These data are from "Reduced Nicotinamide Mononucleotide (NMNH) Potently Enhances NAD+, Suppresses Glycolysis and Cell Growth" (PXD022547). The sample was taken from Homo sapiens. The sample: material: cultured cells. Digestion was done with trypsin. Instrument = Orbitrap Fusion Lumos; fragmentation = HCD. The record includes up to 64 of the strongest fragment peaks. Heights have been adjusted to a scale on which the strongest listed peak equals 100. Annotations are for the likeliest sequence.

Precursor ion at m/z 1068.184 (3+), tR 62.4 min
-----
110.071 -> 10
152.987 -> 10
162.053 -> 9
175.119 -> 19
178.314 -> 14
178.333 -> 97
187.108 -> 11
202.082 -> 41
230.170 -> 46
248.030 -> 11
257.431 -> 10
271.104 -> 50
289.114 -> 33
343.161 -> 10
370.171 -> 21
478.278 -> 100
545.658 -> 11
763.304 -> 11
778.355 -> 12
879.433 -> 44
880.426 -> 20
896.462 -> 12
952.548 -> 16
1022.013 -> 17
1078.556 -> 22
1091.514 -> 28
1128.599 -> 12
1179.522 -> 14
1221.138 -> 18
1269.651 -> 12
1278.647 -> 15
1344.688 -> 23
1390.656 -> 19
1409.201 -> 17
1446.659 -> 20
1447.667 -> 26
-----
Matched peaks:
y1	175.119
y4	478.278
y8	879.433
y10	1091.514
y14	1446.659
b2	202.082
b3	289.114
b3-18	271.104
b4-18	370.171
SV internal	187.108
imm H	110.071
whole tag	230.170
y14 iso1	1447.667
Putative peptide: SNSVEMDWVLK(+229.16)HTGPNSPDTANDGFVR
Estimated confidence: 0.90
Modified residues: a TMT 6/10/11-plex tag on K11
Elemental formula: C135[13C]4H213N38[15N]O46S
Matched intensity: 52%
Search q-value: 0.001
Protein match: Heterogeneous nuclear ribonucleoprotein H2 (HNRNPH2, P55795)
Position in protein: 88-114
Neutral mass: 3201.530 Da